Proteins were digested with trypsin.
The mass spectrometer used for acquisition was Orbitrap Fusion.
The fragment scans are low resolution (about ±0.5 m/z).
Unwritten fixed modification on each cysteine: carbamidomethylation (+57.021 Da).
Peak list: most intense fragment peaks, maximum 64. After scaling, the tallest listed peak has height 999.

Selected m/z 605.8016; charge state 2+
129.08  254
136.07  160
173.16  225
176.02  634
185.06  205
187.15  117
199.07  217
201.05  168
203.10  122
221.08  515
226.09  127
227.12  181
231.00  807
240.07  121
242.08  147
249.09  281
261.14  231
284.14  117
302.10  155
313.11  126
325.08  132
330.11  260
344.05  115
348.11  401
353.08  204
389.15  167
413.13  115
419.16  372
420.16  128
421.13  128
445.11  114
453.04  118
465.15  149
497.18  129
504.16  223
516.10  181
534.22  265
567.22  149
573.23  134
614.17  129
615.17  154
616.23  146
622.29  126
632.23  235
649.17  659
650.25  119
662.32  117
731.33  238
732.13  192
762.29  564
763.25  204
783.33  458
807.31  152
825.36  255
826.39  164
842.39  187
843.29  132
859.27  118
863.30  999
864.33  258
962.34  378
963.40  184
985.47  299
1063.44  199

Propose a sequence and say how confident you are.
FTVTLDDASNK, 99%

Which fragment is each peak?
261.14 y2
419.16 y4
534.22 y5
649.17 y6
325.08 y6^2
762.29 y7
863.30 y8
962.34 y9
1063.44 y10
249.09 b2
129.08 y1-H2O
632.23 y6-NH3
231.00 b2-H2O
221.08 a2
330.11 b3-H2O or y3-H2O
348.11 y3 or b3
420.16 y4 isotope
650.25 y6 isotope
763.25 y7 isotope
864.33 y8 isotope
963.40 y9 isotope

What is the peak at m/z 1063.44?
The signal at m/z 1063.44 is annotated y10: the last 10 residues (TVTLDDASNK), charge 1+.

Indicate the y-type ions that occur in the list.
y2, y4, y5, y6, y7, y8, y9 and y10.

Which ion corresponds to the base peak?
For m/z 863.30, the assignment is y8: the last 8 residues (TLDDASNK), charge 1+.